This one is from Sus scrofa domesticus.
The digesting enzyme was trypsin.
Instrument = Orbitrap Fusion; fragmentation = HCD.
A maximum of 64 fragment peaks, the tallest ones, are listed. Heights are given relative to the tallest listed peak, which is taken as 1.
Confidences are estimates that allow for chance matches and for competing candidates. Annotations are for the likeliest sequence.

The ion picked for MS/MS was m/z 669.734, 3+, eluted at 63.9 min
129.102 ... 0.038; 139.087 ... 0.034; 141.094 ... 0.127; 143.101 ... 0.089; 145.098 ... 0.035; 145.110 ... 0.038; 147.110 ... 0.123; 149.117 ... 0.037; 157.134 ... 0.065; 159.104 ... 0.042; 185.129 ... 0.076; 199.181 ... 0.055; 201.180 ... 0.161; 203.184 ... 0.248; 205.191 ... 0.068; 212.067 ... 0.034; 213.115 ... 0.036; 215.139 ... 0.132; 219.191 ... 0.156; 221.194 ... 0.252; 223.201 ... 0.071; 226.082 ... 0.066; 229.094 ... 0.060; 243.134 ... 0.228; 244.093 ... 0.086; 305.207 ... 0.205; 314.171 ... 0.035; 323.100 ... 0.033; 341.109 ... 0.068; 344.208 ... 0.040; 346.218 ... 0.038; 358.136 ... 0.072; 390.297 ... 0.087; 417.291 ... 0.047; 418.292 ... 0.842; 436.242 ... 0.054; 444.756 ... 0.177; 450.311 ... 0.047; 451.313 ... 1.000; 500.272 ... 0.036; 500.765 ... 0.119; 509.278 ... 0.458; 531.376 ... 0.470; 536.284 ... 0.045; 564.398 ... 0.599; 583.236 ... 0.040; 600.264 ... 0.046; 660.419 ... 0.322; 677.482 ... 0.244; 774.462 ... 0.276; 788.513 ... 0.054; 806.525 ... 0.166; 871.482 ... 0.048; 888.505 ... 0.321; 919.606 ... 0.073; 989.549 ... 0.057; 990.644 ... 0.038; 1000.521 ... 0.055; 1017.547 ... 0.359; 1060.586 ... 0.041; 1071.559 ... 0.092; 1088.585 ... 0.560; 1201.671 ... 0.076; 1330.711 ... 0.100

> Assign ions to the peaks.
451.31 -> y1 +K[iTRAQ8plex], 564.40 -> y2 +L, 677.48 -> y3 +L, 806.53 -> y4 +E, 919.61 -> y5 +L, 990.64 -> y6 +A, 418.29 -> b1 +[iTRAQ8plex]-I, 531.38 -> b2 +L, 660.42 -> b3 +E, 774.46 -> b4 +N, 888.51 -> b5 +N, 1017.55 -> b6 +E, 1088.59 -> b7 +A, 1201.67 -> b8 +L, 1330.71 -> b9 +E, 788.51 -> y4-18, 871.48 -> b5-17, 1000.52 -> b6-17, 1071.56 -> b7-17, 390.30 -> a1, 989.55 -> a6, 1060.59 -> a7, 157.13 -> int. AL-28, 185.13 -> int. AL, 215.14 -> int. LE-28, 226.08 -> int. EN-18, 229.09 -> int. NN, 243.13 -> int. LE, 244.09 -> int. EN, 314.17 -> int. EAL, 358.14 -> int. ENN

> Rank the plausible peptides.
[iTRAQ8plex]-ILENNEALELLK[iTRAQ8plex]
Conf.: secure, 99%